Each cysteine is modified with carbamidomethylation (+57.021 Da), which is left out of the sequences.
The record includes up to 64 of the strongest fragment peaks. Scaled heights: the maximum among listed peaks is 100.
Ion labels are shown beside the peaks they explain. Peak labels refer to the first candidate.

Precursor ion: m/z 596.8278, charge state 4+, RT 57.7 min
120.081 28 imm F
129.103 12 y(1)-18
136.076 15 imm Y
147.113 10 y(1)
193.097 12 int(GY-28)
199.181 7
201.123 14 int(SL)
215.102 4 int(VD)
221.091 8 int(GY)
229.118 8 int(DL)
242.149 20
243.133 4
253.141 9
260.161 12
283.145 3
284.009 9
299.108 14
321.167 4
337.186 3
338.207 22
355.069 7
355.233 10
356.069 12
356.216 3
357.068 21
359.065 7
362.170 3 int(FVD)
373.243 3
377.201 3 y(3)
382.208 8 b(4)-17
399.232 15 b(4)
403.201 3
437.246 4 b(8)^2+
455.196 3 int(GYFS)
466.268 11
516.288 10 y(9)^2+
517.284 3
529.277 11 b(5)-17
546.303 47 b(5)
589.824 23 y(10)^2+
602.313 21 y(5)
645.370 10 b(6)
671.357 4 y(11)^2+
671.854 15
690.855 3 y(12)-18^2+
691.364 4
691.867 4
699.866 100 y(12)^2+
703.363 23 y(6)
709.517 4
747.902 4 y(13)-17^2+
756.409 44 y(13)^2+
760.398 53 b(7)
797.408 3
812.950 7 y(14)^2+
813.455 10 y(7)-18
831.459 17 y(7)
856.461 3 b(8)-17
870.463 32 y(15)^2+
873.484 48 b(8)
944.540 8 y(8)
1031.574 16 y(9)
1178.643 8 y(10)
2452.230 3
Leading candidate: KAAQFVDLLGYFSLKTPQTEK, high
Monoisotopic mass: 2383.2787 Da
Precursor error: +1.4 ppm
Explained intensity: 75%
Bonds covered: 15 of 20
From protein: E3 ubiquitin-protein ligase UBR4 (UBR4, Q5T4S7)
Location: 3464-3484
Order not shown by the fragments: K1-Q4, P17-Q18, T19-E20

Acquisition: The sample derives from Homo sapiens. The digestion used trypsin. Fragmented by HCD.